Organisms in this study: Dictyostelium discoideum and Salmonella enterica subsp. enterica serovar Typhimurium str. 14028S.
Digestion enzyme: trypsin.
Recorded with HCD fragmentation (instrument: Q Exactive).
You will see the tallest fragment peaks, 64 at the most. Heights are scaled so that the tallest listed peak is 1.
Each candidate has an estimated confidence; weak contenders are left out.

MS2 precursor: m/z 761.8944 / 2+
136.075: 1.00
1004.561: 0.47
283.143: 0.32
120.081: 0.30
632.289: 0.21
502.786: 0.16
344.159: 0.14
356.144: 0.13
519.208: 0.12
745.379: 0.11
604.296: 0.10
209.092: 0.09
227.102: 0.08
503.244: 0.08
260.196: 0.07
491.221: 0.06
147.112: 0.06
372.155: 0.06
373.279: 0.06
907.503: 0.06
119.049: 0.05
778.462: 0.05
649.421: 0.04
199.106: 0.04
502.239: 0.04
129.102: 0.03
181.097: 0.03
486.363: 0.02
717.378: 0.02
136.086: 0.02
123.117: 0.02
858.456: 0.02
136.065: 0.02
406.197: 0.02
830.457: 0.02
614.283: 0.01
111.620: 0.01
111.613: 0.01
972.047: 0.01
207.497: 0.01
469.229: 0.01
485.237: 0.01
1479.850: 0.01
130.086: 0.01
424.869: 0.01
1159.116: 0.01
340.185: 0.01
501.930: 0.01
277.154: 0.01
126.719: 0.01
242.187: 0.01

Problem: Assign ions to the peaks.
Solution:
120.081	immonium F
129.102	y1-H2O
130.086	y1-NH3
136.075	immonium Y
147.112	y1
181.097	a2
199.106	internal-PE-CO
209.092	b2
227.102	internal-PE
242.187	y2-H2O
260.196	y2
277.154	internal-YL
344.159	a3
356.144	internal-PEE
372.155	b3
373.279	y3
406.197	internal-EYL
486.363	y4
502.786	y8++
519.208	internal-PEEY
632.289	internal-PEEYL
649.421	y5
745.379	internal-PEEYLI
778.462	y6
907.503	y7
1004.561	y8

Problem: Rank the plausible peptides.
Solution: [-17.0265]-QPYFPEEYLILK (very high)

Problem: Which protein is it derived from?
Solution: Poly [ADP-ribose] polymerase (adprt4, Q55GU8, Dictyostelium discoideum), residues 160 to 171; it is shared, with other genes numbering 1.

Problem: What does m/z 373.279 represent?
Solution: You are looking at y3 at m/z 373.279, which corresponds to the last 3 residues (ILK), charge 1+.

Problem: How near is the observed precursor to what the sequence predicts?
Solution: Calc. m/z 761.8950, error -0.8 ppm.

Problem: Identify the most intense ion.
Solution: The identity of the m/z 136.075 peak is immonium Y: the immonium ion of tyrosine.